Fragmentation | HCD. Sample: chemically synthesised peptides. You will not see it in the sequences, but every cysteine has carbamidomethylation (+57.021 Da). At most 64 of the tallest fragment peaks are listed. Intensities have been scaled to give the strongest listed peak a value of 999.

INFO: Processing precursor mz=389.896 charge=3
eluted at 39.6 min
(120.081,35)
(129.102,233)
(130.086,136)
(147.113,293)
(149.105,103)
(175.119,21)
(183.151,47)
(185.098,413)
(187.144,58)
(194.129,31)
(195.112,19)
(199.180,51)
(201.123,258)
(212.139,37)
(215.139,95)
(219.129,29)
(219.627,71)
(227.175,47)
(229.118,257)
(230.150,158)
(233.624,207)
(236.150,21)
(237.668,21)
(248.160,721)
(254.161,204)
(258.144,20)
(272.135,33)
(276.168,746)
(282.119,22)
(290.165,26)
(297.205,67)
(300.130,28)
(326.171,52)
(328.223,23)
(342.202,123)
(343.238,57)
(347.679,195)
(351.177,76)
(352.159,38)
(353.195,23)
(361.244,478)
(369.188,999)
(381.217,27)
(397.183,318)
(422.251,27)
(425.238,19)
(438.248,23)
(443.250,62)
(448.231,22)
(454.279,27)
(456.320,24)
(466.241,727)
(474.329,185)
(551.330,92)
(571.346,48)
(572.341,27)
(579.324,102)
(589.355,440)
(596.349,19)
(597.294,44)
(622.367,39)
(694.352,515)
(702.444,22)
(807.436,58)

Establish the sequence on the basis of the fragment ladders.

Since the precursor at m/z 389.896 has charge 3+, its neutral mass is 1166.666 Da.

y series read C-terminus first; origin at water plus a proton (19.018):
y1 147.113: +128.095 = K
y2 248.160: +101.047 = T
y3 361.244: +113.084 = L/I
y4 474.329: +113.085 = L/I
y5 589.355: +115.026 = D
y6 702.444: +113.089 = L/I
Last y -> MH+ (whole peptide): 465.23 = a gap, left open

Beginning at a proton (1.007), read the b ions from the N-terminus:
b2 254.161: +253.154 = tentatively P + R, order unknown
b3 369.188: +115.027 = D
b4 466.241: +97.053 = P
b5 579.324: +113.083 = L/I
b6 694.352: +115.028 = D
b7 807.436: +113.084 = L/I
Step from the final b ion to the whole peptide (MH+ - H2O): 342.23 = a gap, left open

Sequence with mass gaps: <gap 253.154>DPLDLLTK. Leu and Ile weigh the same, so both are written L.

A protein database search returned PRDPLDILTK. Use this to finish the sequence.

253.154 Da is PR, whose residues add up to 253.154.
Total: 1166.666 Da calculated, 1166.666 Da from the precursor.

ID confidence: very strong
Fragment annotation:
  147.113 y1
  248.160 y2
  361.244 y3
  474.329 y4
  237.668 y4++
  589.355 y5
  702.444 y6
  254.161 b2
  369.188 b3
  185.098 b3++
  466.241 b4
  233.624 b4++
  579.324 b5
  290.165 b5++
  694.352 b6
  347.679 b6++
  807.436 b7
  129.102 y1-H2O
  130.086 y1-NH3
  230.150 y2-H2O
  456.320 y4-H2O
  571.346 y5-H2O
  236.150 b2-H2O
  351.177 b3-H2O
  352.159 b3-NH3
  448.231 b4-H2O
  438.248 a4
  551.330 a5
  187.144 internal LT-CO
  199.180 internal IL-CO
  201.123 internal LD-CO
  215.139 internal LT
  227.175 internal IL
  229.118 internal LD
  272.135 internal RD
  326.171 internal DPL
  328.223 internal ILT
  342.202 internal LDI
  443.250 internal DILT